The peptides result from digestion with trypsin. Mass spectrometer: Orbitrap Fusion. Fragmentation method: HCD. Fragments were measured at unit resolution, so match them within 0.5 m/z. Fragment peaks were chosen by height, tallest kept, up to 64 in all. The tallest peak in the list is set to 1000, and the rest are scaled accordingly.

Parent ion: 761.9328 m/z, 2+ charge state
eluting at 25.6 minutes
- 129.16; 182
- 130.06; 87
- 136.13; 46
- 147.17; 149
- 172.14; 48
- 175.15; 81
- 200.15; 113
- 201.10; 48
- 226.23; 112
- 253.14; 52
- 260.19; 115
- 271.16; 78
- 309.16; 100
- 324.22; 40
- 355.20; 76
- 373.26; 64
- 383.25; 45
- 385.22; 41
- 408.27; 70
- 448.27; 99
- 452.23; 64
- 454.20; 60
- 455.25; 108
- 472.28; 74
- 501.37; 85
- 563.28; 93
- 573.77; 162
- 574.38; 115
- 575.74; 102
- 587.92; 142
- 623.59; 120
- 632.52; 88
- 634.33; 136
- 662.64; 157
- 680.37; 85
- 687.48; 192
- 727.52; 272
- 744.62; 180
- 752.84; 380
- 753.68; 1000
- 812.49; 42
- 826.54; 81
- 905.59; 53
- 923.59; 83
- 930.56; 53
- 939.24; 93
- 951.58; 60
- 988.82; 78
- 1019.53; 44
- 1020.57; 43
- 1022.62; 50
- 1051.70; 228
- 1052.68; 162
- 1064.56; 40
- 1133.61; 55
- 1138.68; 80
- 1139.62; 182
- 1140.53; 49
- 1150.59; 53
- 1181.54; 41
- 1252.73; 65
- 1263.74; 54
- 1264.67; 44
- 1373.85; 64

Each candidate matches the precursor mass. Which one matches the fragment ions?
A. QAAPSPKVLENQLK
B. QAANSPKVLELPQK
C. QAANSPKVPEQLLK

Select C (QAANSPKVPEQLLK).

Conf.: 98%
Identified fragments: {"y_1+": 147.17, "y_2+": 260.19, "y_3+": 373.26, "y_4+": 501.37, "y_6+": 727.52, "y_7+": 826.54, "y_9+": 1051.70, "y_10+": 1138.68, "y_11+": 1252.73, "y_12++": 662.64, "b_2+": 200.15, "b_3+": 271.16, "b_4+": 385.22, "b_5+": 472.28, "b_10+": 1022.62, "b_11+": 1150.59, "b_12+": 1263.74, "b_12++": 632.52, "y_1-H2O+": 129.16, "b_3-H2O+": 253.14, "b_5-H2O+": 454.20, "b_5-NH3+": 455.25, "b_7-NH3+": 680.37, "b_11-NH3+": 1133.61, "a_2+": 172.14, "p-H2O++": 752.84, "y_9+ iso1": 1052.68, "b_12+ iso1": 1264.67}